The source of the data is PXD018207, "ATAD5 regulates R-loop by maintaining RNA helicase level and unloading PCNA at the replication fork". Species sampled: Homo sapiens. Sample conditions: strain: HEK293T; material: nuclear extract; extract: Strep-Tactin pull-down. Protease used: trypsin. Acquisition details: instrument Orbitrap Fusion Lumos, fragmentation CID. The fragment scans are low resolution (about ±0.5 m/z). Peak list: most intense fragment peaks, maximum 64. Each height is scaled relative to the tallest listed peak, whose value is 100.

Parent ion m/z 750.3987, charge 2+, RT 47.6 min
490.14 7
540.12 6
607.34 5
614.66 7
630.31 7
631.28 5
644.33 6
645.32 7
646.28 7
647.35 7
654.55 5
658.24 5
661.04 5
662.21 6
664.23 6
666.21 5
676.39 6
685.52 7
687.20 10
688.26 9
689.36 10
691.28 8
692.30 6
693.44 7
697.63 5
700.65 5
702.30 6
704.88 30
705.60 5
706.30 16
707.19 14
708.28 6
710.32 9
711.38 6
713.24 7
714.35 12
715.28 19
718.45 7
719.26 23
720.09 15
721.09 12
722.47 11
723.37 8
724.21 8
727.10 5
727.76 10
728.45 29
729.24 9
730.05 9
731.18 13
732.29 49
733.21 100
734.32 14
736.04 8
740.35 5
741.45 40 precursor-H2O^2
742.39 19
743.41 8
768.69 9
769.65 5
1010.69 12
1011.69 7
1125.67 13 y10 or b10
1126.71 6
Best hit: M(ox)NLLPNIESPVTR
Chance of being right: 55%
Other possibilities: another sequence or form (45%)
Measured neutral mass: 1498.783 Da